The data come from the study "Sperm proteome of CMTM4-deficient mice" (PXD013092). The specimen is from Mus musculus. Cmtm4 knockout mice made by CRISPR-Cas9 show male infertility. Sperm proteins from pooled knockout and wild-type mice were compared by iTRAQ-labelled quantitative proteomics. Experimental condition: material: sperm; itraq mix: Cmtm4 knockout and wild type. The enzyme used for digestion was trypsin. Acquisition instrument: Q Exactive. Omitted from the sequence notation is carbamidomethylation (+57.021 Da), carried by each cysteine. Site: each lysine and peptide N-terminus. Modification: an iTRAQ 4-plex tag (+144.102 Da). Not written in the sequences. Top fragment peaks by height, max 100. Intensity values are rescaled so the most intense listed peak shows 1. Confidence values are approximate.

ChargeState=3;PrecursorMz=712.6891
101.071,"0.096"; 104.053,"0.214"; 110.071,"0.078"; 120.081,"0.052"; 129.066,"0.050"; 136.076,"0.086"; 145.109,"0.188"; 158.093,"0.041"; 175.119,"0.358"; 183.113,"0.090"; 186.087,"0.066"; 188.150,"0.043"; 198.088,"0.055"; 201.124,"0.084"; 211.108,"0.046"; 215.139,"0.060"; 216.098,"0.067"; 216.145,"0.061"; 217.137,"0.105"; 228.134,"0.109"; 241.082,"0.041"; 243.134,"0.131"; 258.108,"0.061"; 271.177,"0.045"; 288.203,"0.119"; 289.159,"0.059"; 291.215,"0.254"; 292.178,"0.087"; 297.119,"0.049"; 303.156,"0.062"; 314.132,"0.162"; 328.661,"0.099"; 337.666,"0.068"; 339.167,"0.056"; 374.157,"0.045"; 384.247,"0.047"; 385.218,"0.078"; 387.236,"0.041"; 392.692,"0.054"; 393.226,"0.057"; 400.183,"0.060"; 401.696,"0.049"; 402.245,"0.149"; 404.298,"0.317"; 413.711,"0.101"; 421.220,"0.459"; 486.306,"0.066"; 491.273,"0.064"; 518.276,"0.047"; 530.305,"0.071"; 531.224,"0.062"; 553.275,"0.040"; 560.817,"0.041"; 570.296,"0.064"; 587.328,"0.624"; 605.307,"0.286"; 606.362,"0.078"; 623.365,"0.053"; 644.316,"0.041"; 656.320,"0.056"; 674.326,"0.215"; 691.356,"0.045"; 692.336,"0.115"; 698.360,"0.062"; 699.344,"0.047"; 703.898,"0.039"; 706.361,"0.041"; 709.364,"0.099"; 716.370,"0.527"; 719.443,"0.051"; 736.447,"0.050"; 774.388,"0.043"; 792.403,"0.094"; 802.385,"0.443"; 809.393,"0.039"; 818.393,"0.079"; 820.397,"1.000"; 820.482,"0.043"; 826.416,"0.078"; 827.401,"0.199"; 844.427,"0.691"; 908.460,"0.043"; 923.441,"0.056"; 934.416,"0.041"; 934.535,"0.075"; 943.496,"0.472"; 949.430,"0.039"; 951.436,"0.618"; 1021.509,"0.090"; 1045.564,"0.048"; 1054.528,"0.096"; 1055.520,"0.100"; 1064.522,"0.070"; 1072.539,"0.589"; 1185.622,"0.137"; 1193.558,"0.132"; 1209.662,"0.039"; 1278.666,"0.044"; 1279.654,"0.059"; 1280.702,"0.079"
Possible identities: {"FEPSSQMIEVQEGQNLR": "very strong, 99%"}
Chemical formula: C88[13C]3H146N25[15N]O31S
Calculated mass: 2135.0439 Da
Precursor error: +0.7 ppm
Backbone bonds with an ion: 16 of 16
Taxon: Mus musculus
Neutral mass: 2135.045 Da
Fragment assignments:
mz,ion
175.12,y1 +R
288.20,y2 +L
402.25,y3 +N
530.31,y4 +Q
587.33,y5 +G
716.37,y6 +E
844.43,y7 +Q
943.50,y8 +V
1072.54,y9 +E
1185.62,y10 +I
292.18,b1 +F
421.22,b2 +E
518.28,b3 +P
605.31,b4 +S
692.34,b5 +S
820.40,b6 +Q
951.44,b7 +M
1064.52,b8 +I
1193.56,b9 +E
158.09,y1-17
271.18,y2-17
385.22,y3-17
570.30,y5-17
698.36,y6-18
699.34,y6-17
826.42,y7-18
827.40,y7-17
413.71,y7-18^2+
1054.53,y9-18
1055.52,y9-17
674.33,b5-18
802.39,b6-18
934.42,b7-17
393.23,a2
792.40,a6
923.44,a7
186.09,int(GQ)
198.09,int(SQ-18)
215.14,int(IE-28)
216.10,int(SQ)
228.13,int(VQ)
243.13,int(IE)
258.11,int(QE)
314.13,int(EPS)
400.18,int(PSSQ)
531.22,int(PSSQM)
101.07,immonium Q
104.05,immonium M
120.08,immonium F
145.11,cleaved tag